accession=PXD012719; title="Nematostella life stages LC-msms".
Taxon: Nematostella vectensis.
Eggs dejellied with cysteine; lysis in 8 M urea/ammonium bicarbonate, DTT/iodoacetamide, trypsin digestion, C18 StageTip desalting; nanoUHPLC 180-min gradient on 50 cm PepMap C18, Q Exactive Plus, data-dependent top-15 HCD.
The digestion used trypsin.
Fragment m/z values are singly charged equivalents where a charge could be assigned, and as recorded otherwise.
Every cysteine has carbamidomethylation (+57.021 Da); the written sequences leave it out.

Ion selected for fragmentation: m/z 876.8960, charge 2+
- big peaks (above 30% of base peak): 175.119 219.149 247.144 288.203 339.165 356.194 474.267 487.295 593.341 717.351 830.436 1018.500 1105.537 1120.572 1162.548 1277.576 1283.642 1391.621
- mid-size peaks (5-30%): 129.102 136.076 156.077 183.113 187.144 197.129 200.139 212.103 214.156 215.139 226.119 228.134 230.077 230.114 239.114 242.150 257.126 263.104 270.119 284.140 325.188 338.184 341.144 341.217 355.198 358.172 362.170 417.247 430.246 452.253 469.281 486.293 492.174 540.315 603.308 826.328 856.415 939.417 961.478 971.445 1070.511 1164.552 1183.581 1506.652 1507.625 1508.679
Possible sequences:
  VFDNDGSGMINEGELR 99%
Modified residues: none; Molecular formula: C72H113N21O28S; Calculated monoisotopic mass: 1751.7785 Da; Bonds covered: 14 of 15; Protein match: EF-hand domain-containing protein (NEMVEDRAFT_v1g189473, A7SG62); Neutral mass: 1751.777 Da
Explained peaks: 175.119 (y1+), 200.139 (int. IN-CO), 219.149 (a2+), 228.134 (int. IN), 230.077 (int. DN), 247.144 (b2+), 263.104 (int. FD), 288.203 (y2+), 362.170 (b3+), 417.247 (y3+), 474.267 (y4+), 492.174 (int. FDND), 603.308 (y5+), 717.351 (y6+), 830.436 (y7+), 961.478 (y8+), 1018.500 (y9+), 1105.537 (y10+), 1162.548 (y11+), 1277.576 (y12+), 1391.621 (y13+), 1506.652 (y14+)